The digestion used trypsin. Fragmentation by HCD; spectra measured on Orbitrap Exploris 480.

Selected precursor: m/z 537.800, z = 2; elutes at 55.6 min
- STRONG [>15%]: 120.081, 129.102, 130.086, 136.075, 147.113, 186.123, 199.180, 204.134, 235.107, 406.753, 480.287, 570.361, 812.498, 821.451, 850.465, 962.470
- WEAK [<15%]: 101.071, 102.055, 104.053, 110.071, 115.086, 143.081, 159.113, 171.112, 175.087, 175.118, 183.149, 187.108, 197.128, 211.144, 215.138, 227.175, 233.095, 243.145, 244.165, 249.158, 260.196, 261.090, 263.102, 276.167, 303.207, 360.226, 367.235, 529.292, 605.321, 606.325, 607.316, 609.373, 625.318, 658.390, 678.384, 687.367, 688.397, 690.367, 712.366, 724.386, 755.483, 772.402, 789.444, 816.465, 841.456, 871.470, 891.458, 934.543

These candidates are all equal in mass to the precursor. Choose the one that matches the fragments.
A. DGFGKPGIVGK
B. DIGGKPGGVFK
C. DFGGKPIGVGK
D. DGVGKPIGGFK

DFGGKPIGVGK, labeled C. Match counts for b and y ions: 8 for A, 3 for B, 12 for C and 3 for D.

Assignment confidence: 0.99
Fragment assignments: {"y1-18": 129.10, "a2": 235.11, "y9": 812.50, "y6": 570.36, "y2": 204.13, "immonium F": 120.08, "y1": 147.11, "y10^2": 480.29, "y9^2": 406.75, "y2-18": 186.12, "y1-17": 130.09, "b2": 263.10, "y4": 360.23, "IG internal": 171.11, "y8": 755.48, "GGK internal": 243.15, "PI-28 internal": 183.15, "b9": 871.47, "y3": 303.21, "PIGV internal": 367.24, "precursor-17^2": 529.29, "y2-17": 187.11, "b8": 772.40, "PI internal": 211.14}